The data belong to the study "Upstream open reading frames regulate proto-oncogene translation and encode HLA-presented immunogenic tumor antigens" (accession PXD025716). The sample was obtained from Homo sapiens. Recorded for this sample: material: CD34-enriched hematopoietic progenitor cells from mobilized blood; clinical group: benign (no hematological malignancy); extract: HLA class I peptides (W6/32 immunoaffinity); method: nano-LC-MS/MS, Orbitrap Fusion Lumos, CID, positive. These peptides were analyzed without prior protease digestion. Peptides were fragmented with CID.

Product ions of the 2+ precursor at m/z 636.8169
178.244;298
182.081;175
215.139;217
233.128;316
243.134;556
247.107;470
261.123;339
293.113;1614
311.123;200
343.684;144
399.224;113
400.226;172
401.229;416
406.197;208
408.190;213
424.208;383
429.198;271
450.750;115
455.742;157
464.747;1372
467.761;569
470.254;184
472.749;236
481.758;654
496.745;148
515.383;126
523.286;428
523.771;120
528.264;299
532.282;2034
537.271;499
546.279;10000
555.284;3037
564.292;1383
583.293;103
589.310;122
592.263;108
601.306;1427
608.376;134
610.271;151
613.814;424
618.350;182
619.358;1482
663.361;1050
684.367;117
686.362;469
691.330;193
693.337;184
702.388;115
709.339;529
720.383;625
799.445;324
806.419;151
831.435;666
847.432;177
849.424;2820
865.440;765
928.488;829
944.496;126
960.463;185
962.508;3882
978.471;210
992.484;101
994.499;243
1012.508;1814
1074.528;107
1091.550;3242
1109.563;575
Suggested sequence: YPFRVGELEY (prob. 99%)
Mass error: +0.5 ppm; Share of listed intensity explained: 74%; Cleavages seen: 9 of 9; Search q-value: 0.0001; From protein: TPR and ankyrin repeat-containing protein 1 (TRANK1, O15050); Taxon: Homo sapiens; Measured neutral mass: 1271.619 Da
Explained peaks: y1 182.081; int EL-CO 215.139; a2 233.128; int EL 243.134; b2 261.123; y2-H2O 293.113; y2 311.123; int VGEL 399.224; int PFR 401.229; y3-H2O 406.197; b3 408.190; y3 424.208; int GELE 429.198; b8-H2O 2+ 472.749; b8 2+ 481.758; b9-H2O 2+ 537.271; b9 2+ 546.279; y9 2+ 555.284; b4 564.292; y5-H2O 592.263; y5 610.271; b5 663.361; int PFRVGE 686.362; y6-H2O 691.330; y6 709.339; b6 720.383; y7-H2O 847.432; b7 849.424; y7 865.440; b8-H2O 944.496; b8 962.508; y8-H2O 994.499; y8 1012.508; b9-NH3 1074.528; b9 1091.550; y9 1109.563